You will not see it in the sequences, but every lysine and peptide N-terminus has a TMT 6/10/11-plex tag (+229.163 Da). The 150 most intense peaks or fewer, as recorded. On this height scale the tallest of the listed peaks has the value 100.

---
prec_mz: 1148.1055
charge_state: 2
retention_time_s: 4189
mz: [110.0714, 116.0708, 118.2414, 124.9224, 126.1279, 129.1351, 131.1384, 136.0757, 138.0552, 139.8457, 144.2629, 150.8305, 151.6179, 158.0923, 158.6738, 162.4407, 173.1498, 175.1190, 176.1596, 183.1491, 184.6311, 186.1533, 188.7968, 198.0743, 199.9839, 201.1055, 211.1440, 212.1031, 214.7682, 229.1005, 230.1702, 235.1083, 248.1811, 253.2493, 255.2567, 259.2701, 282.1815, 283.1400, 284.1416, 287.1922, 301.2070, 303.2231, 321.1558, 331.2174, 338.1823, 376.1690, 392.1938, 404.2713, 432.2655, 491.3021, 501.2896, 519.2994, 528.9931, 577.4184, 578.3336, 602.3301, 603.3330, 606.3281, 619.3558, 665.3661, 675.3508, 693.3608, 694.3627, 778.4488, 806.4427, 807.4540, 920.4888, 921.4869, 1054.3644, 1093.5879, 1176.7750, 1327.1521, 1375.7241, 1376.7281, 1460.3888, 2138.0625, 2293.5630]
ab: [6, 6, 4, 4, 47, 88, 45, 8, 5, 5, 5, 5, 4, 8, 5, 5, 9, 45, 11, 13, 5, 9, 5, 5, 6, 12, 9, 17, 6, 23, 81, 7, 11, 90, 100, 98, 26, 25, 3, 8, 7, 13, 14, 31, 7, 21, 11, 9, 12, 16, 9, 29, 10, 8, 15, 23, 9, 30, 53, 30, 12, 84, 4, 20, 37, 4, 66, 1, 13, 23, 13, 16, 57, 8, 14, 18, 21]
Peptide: TTSSSLNPNAPMFVPLAYR
P(correct): 0.99
Also possible: -
Mods: only the fixed ones; Monoisotopic mass: 2294.1932 Da; Source protein: Uncharacterized protein (KIW84_021014, A0A9D4Y792); Location: 46-64; Protein's organism: Pisum sativum
Labelled peaks: reporter = 129.1351 | b5 = 693.3608 | intact tag = 230.1702 | b7 = 920.4888 | y12 = 1375.7241 | y5 = 619.3558 | reporter = 126.1279 | y1 = 175.1190 | reporter = 131.1384 | b6 = 806.4427 | b1 = 331.2174 | a5 = 665.3661 | b4 = 606.3281 | b3 = 519.2994 | PLA internal = 282.1815 | PNA internal = 283.1400 | y9 = 1093.5879 | PM internal = 229.1005 | y5-NH3 = 602.3301 | PMF internal = 376.1690 | a6 = 778.4488 | NP internal = 212.1031 | a3 = 491.3021 | a4 = 578.3336 | y2-NH3 = 321.1558 | PL-CO internal = 183.1491 | a1 = 303.2231 | b2 = 432.2655 | b5-H2O = 675.3508 | PM-CO internal = 201.1055 | y3-NH3 = 392.1938 | y5-NH3 iso1 = 603.3330 | PL internal = 211.1440 | b3-H2O = 501.2896 | a2 = 404.2713 | y1-NH3 = 158.0923 | immonium Y = 136.0757 | y12 iso1 = 1376.7281 | y2 = 338.1823 | AY internal = 235.1083 | b5 iso1 = 694.3627 | PNA internal iso1 = 284.1416 | b7 iso1 = 921.4869

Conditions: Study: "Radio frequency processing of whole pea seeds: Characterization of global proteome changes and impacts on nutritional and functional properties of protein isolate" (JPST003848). Organism: Lathyrus oleraceus subsp. oleraceus. Conditions of this sample: material: seed protein isolate. Proteolytic enzyme: trypsin. Instrument for these spectra: Q Exactive.